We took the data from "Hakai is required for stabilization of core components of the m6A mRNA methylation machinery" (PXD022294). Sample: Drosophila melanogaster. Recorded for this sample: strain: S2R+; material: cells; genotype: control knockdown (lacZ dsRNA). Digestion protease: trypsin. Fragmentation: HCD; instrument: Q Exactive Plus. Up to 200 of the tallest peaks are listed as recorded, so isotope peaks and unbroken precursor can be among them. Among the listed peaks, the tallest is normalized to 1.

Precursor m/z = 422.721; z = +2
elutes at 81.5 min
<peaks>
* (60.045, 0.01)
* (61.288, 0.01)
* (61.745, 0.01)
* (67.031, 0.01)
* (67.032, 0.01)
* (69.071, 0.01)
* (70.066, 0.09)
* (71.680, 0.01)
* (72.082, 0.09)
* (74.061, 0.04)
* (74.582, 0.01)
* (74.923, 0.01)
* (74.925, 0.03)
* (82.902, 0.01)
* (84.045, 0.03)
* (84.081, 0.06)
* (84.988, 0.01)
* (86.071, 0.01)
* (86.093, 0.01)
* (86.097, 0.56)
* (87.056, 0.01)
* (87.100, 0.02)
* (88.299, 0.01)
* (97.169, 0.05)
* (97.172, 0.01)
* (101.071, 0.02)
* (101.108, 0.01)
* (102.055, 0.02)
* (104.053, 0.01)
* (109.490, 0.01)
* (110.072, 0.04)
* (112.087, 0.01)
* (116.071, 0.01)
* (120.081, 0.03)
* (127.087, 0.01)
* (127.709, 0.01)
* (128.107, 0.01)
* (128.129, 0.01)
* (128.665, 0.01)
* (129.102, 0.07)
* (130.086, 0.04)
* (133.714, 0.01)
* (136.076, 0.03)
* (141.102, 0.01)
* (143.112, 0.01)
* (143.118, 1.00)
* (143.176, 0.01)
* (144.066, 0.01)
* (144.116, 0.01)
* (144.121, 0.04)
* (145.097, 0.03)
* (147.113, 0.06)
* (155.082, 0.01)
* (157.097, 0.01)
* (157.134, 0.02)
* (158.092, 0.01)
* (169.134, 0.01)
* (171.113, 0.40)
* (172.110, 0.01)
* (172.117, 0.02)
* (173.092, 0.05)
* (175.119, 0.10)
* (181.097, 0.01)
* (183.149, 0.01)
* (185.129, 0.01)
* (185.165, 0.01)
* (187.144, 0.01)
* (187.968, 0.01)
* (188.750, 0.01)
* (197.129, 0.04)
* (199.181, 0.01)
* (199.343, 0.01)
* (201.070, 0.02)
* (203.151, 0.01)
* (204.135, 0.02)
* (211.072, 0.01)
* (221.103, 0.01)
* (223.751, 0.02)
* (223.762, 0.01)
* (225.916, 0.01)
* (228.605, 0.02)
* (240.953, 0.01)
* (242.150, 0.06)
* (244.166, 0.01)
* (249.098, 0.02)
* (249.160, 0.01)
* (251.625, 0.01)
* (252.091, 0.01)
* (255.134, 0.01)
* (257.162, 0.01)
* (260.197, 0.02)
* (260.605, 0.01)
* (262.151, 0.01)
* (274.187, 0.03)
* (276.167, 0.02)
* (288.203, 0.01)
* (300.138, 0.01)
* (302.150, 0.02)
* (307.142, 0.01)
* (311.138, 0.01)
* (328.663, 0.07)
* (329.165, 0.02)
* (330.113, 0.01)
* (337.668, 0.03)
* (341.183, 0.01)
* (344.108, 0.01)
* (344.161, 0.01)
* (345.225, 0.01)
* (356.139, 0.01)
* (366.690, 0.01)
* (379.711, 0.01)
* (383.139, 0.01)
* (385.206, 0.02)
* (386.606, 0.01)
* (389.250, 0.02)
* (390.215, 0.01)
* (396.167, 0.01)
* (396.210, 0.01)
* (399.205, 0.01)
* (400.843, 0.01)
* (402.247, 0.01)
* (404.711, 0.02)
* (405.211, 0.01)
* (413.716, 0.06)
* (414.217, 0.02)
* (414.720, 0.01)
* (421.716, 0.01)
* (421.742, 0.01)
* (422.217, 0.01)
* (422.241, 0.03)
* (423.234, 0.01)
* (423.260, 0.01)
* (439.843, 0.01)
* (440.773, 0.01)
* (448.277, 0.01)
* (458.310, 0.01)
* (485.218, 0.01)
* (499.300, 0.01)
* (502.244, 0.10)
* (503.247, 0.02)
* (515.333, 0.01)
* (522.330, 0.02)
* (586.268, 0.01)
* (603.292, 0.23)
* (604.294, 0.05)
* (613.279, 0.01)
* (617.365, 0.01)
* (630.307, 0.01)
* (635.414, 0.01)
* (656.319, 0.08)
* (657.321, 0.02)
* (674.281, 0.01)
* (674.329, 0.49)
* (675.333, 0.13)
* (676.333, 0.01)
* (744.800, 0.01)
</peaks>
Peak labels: 175.12 [y1 +R], 274.19 [y2 +V], 502.24 [y3 +C[+125.0477]], 603.29 [y4 +T], 302.15 [y4^2], 674.33 [y5 +A], 337.67 [y5^2], 171.11 [b2 +GL], 242.15 [b3 +A], 158.09 [y1-NH3], 257.16 [y2-NH3], 485.22 [y3-NH3], 586.27 [y4-NH3], 656.32 [y5-H2O], 328.66 [y5-H2O^2], 385.21 [y6-H2O^2], 143.12 [a2], 413.72 [precursor-H2O^2], 145.10 [internal AT-CO], 155.08 [internal AT-H2O], 157.13 [internal LA-CO], 173.09 [internal AT], 185.13 [internal LA], 330.11 [internal TC[+125.0477]], 72.08 [imm V], 74.06 [imm T], 86.10 [imm L/I], 112.09 [imm R-NH3], 87.10 [imm L/I+i], 172.12 [b2+i], 329.17 [y5-H2O^2+i], 414.22 [precursor-H2O^2+i], 414.72 [precursor-H2O^2+2i], 503.25 [y3+i], 604.29 [y4+i], 657.32 [y5-H2O+i], 675.33 [y5+i], 676.33 [y5+2i]
Proposed peptide: GLATC[+125.0477]VR 90%
PTMs: N-ethylmaleimide on C5 | Formula: C35H61N11O11S | Backbone bonds with an ion: 5 of 6 | Neutral mass: 843.427 Da